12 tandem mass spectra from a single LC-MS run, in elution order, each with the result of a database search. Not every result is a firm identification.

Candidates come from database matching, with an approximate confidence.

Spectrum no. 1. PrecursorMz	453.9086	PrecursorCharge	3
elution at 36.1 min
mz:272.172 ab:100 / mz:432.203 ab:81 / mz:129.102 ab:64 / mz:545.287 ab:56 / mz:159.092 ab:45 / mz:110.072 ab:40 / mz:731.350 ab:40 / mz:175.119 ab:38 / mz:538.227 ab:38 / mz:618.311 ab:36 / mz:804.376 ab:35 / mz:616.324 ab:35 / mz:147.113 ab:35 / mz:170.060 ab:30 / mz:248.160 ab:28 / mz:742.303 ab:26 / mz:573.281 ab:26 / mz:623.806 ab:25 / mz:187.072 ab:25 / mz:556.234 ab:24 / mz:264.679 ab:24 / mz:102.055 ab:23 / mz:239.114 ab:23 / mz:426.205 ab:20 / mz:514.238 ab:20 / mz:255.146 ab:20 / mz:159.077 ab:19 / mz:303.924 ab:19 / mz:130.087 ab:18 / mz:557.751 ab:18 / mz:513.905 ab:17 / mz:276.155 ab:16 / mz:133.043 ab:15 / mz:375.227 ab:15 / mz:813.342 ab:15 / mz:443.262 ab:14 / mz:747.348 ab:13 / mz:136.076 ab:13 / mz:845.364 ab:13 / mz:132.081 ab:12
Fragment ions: 147.11 y1 +K, 276.16 y2 +E, 375.23 y3 +V, 618.31 y5 +N(deam)Q, 747.35 y6 +E, 804.38 y7 +G, 623.81 y12++, 443.26 b5, 129.10 y1-H2O, 130.09 y1-NH3, 102.06 imm(E)
Sequence: LKGGSLGEN(deam)QVEK - probable; else LKGGSLGENQ(deam)VEK - unlikely
The doubt is over which residue is modified.
Precursor mass error: -0.1 ppm | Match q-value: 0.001 | Taxon: Mus musculus

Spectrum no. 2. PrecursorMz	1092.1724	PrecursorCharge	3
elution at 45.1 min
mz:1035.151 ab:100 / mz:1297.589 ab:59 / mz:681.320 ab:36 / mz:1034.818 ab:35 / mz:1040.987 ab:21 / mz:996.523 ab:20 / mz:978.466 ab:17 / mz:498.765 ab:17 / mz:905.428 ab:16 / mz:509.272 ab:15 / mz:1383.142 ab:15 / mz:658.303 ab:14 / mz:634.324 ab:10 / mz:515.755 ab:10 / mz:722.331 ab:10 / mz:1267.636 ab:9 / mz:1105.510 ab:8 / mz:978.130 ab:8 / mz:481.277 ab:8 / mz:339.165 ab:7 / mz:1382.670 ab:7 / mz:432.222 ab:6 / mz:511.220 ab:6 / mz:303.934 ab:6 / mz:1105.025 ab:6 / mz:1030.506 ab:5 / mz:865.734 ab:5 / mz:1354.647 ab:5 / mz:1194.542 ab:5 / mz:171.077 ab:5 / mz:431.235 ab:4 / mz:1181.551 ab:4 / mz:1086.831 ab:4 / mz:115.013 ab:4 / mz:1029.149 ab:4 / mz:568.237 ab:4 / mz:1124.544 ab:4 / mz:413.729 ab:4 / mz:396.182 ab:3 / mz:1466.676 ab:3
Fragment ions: 432.22 y4, 1030.51 y10, 515.76 y10++, 658.30 y13++ +P(ox)GD, 722.33 y15++ +GA, 905.43 y19++, 1040.99 y22++ +P(ox)GT, 1105.03 y24++ +GA, 1297.59 y28++, 1466.68 y32++, 1034.82 y34+++ +P(ox)G, 511.22 b6, 568.24 b7 +G, 681.32 b8 +L, 1194.54 b14, 171.08 internal-P(ox)G, 339.17 internal-P(ox)GPA, 509.27 internal-P(ox)GPAGL, 1035.15 y34+++ 13C
Sequence: GDP(ox)GPAGLP(ox)GSQGAP(ox)GTP(ox)GPVGAP(ox)GDAGQRGEP(ox)GSR - unlikely

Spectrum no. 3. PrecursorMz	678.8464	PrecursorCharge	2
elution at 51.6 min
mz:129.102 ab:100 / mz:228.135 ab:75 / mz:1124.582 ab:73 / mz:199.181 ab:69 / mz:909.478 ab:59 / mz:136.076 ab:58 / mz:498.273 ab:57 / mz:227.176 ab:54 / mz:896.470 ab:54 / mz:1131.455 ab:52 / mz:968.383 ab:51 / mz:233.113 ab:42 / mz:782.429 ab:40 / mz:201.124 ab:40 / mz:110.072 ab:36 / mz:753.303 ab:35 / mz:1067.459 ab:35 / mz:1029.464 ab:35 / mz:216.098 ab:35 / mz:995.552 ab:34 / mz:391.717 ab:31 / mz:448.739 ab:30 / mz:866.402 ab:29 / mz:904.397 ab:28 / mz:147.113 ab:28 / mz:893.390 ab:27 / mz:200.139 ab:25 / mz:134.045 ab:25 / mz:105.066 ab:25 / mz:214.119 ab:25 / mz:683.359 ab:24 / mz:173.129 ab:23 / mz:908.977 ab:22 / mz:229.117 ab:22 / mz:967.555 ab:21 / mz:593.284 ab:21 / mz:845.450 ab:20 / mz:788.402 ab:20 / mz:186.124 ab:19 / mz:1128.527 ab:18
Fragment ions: 134.05 y1 +D, 233.11 y2 +V, 683.36 b6, 782.43 b7 +V, 391.72 b7++, 896.47 b8 +N, 448.74 b8++, 498.27 b9++ +V, 1124.58 b10 +E
Sequence: RQLGNNVNVEVD - confident
Precursor mass error: -0.8 ppm | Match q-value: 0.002 | Taxon: Mus musculus

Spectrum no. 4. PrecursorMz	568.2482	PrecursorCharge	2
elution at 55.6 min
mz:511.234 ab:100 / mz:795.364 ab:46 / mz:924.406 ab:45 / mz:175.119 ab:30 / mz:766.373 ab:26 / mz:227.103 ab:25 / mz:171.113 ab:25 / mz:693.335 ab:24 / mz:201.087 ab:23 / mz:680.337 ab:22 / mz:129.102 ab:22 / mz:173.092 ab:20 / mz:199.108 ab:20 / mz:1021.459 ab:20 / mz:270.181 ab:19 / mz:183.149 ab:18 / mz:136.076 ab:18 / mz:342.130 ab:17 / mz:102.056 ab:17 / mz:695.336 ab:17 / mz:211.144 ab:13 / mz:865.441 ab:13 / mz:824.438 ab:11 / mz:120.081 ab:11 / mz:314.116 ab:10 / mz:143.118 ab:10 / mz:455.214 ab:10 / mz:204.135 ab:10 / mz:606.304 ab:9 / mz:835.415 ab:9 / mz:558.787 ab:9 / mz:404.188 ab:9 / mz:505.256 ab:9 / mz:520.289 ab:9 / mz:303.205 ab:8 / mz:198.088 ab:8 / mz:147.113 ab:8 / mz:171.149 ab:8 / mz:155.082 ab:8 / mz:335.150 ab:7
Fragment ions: 175.12 y1 +R, 335.15 y2 +C(cam), 505.26 y4 +AV, 606.30 y5 +T, 693.34 y6 +S, 314.12 b3 +C(pyrocam)VA, 102.06 imm(E)
Sequence: C(pyrocam)VAESTAVC(cam)R - possible

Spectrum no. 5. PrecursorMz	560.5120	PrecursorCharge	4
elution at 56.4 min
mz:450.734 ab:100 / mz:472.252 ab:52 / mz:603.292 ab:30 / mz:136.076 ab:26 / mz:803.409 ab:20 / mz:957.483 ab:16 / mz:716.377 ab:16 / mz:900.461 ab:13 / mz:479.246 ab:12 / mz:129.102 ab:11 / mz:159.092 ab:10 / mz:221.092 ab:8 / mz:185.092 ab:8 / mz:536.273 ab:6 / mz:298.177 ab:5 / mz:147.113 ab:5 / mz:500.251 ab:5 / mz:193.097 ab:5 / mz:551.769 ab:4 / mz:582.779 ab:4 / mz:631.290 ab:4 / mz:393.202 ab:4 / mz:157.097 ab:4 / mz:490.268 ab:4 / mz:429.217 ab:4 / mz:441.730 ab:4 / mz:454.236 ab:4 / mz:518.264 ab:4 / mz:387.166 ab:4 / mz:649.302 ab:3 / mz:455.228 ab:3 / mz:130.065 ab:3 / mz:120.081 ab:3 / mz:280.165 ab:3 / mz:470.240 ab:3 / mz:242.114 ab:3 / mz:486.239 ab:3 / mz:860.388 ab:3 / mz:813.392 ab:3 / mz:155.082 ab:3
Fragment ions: 147.11 y1 +K, 536.27 y4 +PYE, 454.24 y7++ +DKQ, 582.78 y10++ +AAD, 860.39 b7, 129.10 y1-H2O, 518.26 y4-H2O, 136.08 imm(Y), 159.09 imm(W)
Sequence: KLGEMWN(deam)NTAADDKQPYEK - possible; else KLGEMWNN(deam)TAADDKQPYEK - unlikely
The doubt is over which residue is modified.

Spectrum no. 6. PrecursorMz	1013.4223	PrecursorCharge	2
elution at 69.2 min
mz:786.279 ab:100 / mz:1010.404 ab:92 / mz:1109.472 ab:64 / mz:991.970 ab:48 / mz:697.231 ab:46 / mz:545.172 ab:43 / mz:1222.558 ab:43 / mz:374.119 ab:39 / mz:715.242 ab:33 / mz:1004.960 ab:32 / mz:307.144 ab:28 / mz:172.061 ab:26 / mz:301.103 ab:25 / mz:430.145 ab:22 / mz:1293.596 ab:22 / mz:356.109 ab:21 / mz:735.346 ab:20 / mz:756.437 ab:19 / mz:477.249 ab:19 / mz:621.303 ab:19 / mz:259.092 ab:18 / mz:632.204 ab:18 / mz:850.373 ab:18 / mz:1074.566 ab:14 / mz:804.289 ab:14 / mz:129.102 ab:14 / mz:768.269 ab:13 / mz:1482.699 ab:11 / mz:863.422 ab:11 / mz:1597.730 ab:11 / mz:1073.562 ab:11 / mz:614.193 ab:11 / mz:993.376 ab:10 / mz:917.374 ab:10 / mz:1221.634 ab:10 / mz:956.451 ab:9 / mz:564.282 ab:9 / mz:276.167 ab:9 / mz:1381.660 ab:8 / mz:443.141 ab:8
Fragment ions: nothing assigned
Sequence: no confident match

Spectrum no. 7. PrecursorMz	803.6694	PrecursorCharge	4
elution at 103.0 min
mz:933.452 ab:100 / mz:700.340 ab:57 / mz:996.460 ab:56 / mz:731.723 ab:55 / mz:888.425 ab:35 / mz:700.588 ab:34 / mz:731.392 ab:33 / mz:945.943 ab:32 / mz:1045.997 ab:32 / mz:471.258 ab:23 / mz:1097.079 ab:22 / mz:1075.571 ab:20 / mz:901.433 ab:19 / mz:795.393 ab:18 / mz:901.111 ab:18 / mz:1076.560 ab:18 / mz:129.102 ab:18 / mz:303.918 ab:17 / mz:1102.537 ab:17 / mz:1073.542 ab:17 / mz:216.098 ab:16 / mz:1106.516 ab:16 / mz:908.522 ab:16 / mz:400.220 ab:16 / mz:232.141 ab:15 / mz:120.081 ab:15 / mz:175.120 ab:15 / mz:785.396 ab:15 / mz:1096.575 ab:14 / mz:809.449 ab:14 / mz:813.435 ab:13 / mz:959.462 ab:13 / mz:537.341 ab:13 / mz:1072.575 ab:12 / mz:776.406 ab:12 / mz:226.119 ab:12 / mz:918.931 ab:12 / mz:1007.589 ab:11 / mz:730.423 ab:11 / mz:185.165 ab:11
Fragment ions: 175.12 y1 +R, 730.42 y6, 1072.58 y9 +QDV, 795.39 y14++, 888.43 y16++ +GE, 945.94 y17++ +D, 996.46 y18++ +T, 1046.00 y19++ +V, 1102.54 y20++ +L, 471.26 b5, 809.45 b8 +PQI, 908.52 b9 +V, 1007.59 b10 +V, 400.22 internal-KDGV, 537.34 internal-PQIVV
Sequence: AKDGVPQIVVLVTDGESSDEVQDVADQLKR isolated at M+1 - probable
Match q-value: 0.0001 | Taxon: Mus musculus

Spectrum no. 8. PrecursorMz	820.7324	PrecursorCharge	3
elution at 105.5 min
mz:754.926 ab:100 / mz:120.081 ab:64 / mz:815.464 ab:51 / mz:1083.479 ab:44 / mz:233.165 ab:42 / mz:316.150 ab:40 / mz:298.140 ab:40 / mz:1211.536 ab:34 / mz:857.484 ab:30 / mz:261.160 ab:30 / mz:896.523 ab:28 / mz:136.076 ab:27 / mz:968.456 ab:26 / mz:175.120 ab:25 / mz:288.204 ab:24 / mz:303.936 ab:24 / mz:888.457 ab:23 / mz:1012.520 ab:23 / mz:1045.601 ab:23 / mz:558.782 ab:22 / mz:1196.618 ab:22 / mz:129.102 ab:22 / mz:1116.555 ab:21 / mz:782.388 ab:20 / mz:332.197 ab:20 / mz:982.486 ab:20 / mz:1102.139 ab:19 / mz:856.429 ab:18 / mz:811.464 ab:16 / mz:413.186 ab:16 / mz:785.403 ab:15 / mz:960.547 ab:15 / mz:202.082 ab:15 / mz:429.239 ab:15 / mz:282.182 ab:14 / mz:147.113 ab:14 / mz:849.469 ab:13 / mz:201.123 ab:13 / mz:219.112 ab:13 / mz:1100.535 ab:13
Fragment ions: 147.11 y1 +K, 888.46 y8, 1116.56 y10 +PM, 558.78 y10++, 1100.54 y19++, 261.16 b2 +FL, 1012.52 b8, 129.10 y1-H2O, 201.12 y2-NH3, 968.46 y17-H2O++, 233.17 a2, 120.08 imm(F)
Sequence: FLFVDKN(deam)FMNSPMAQADWVAK - possible

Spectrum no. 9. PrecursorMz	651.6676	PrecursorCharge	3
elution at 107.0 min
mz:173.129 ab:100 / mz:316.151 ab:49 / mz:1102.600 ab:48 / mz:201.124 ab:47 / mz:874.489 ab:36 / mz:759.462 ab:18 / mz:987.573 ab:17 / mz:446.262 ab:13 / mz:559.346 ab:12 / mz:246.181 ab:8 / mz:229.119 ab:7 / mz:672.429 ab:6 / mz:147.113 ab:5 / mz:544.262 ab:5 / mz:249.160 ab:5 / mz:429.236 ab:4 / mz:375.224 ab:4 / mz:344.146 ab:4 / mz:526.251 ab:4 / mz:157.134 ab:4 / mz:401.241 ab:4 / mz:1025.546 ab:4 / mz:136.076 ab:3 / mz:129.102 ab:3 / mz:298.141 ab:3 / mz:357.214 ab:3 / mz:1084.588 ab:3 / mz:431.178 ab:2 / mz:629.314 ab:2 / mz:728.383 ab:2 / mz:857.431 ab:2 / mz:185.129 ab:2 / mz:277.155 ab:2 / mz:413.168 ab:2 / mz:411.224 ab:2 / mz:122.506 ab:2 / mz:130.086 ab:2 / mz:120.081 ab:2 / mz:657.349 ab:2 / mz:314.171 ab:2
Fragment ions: 147.11 y1 +K, 375.22 y3 +VE, 446.26 y4 +A, 431.18 b4, 544.26 b5 +L, 129.10 y1-H2O, 130.09 y1-NH3, 357.21 y3-H2O, 429.24 y4-NH3, 413.17 b4-H2O, 526.25 b5-H2O, 120.08 imm(F)
Sequence: AETELSAEEKAFLSAVEK isolated at M+1 - probable

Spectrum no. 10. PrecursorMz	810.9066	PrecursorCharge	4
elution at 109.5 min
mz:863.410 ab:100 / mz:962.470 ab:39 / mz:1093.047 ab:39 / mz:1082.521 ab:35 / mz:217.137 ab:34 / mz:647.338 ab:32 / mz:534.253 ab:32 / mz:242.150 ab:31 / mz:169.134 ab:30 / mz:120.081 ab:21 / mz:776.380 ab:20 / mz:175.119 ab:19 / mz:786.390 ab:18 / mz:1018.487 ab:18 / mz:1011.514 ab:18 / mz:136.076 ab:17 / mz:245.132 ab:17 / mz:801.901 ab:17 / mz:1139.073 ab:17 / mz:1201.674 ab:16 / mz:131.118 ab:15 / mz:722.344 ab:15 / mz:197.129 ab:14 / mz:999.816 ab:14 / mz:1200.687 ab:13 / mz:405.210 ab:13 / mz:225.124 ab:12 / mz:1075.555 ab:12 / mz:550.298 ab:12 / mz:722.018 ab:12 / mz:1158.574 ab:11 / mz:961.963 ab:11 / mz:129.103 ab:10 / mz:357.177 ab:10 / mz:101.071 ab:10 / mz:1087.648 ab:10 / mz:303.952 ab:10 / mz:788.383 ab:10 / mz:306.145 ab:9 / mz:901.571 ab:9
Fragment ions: 175.12 y1 +R, 405.21 y3 +TE, 534.25 y4 +E, 647.34 y5 +L, 776.38 y6 +E, 863.41 y7 +S, 962.47 y8 +V, 1075.56 y9 +L, 999.82 y26+++, 242.15 b2 +LQ, 357.18 b3 +D, 1018.49 b18++, 1082.52 b19++ +Q, 722.02 b19+++, 1139.07 b20++ +L, 225.12 b2-NH3, 101.07 imm(Q), 120.08 imm(F), 136.08 imm(Y)
Sequence: LQDFYDSTAGKFSHPEIVQLVSELETER isolated at M+2 - probable
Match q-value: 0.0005 | Taxon: Mus musculus

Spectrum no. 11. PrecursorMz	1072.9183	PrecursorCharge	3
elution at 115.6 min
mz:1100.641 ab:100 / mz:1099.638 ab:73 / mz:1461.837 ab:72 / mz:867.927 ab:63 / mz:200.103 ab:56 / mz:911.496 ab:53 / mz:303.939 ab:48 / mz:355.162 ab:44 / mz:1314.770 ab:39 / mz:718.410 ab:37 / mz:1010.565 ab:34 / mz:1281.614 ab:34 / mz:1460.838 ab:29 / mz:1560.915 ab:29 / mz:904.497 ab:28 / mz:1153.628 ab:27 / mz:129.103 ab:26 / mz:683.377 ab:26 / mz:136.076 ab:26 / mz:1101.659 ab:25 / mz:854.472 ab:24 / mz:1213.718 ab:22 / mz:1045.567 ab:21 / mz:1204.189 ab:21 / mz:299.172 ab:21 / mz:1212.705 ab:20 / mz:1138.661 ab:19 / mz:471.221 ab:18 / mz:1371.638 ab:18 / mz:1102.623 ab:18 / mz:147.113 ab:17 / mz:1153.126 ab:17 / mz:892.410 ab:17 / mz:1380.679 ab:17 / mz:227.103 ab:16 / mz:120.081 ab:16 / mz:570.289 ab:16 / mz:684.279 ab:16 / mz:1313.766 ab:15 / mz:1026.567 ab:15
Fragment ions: 147.11 y1 +K, 854.47 y8, 911.50 y9 +G, 1010.57 y10 +V, 1138.66 y11 +K, 1204.19 y24++, 1380.68 b14, 1153.13 b23++, 129.10 y1-H2O, 683.38 y13-NH3++, 136.08 imm(Y), 1153.63 b23++ 13C
Sequence: YSSASEAISKADGLAILGVLMKVGPANPSLQK isolated at M+1 - possible

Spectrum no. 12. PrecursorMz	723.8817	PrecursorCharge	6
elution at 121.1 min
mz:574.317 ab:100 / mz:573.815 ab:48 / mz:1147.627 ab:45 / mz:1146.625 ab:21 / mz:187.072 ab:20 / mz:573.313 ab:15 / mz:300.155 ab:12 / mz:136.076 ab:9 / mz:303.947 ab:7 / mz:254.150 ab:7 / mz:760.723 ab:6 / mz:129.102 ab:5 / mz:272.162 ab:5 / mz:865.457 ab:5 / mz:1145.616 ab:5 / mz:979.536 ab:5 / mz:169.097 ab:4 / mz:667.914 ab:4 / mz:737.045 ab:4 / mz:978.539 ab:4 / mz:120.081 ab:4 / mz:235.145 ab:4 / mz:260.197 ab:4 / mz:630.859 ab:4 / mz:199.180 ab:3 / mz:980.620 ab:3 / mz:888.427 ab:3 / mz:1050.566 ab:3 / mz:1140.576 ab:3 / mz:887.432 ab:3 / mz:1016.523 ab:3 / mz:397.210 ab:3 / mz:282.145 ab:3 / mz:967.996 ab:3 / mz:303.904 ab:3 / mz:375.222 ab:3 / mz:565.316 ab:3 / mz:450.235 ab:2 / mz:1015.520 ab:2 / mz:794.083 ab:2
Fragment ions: 1015.52 y8, 737.05 y19+++, 1140.58 y20++ +A, 760.72 y20+++, 129.10 y1-H2O, 199.18 a2, 120.08 imm(F), 136.08 imm(Y), 1016.52 y8 13C
Sequence: IIQFASGKEPQPGETVIYVAGAFDLFHIGHVDFLQEVHK isolated at M+1 - possible

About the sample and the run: Organism of origin: Mus musculus. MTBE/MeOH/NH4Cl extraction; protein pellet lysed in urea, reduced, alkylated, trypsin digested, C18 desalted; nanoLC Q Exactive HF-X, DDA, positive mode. Sample conditions: genotype: wild type; health: healthy. Proteolysis: trypsin. Measured on Q Exactive HF-X (HCD).